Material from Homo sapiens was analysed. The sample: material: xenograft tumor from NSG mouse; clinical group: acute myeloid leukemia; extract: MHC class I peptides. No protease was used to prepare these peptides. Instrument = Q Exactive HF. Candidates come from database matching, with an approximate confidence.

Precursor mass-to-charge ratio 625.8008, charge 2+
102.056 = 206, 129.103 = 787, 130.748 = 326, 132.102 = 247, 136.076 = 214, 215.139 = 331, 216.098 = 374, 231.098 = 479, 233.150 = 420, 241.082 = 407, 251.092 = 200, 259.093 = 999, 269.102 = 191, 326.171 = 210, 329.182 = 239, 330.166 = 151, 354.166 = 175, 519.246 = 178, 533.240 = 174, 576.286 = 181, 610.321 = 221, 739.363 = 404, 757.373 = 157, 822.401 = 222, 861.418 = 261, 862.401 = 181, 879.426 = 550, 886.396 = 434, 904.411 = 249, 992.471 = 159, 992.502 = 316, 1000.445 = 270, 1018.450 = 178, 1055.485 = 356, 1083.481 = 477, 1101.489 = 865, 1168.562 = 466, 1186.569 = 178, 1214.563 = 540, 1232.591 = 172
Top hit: EEIKQEM(ox)NTL - very high
Modified residues: oxidation on M7; Precursor mass error: +0.8 ppm; Matched intensity: 63%; Cleavages seen: 6 of 9; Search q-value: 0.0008; Taxon: Homo sapiens; Stretches of unproven order: K4-E6
Annotation: 102.056 (a1) | 132.102 (y1) | 215.139 (y2-H2O) | 216.098 (internal-NT) | 231.098 (a2) | 233.150 (y2) | 241.082 (b2-H2O) | 259.093 (b2) | 329.182 (y3-H2O) | 330.166 (y3-NH3) | 354.166 (b3-H2O) | 533.240 (internal-KQEM(ox)) | 610.321 (b5-H2O) | 739.363 (b6-H2O) | 757.373 (b6) | 861.418 (y7-H2O) | 862.401 (y7-NH3) | 879.426 (y7) | 886.396 (b7-H2O) | 904.411 (b7) | 992.502 (y8) | 1000.445 (b8-H2O) | 1018.450 (b8) | 1101.489 (b9-H2O)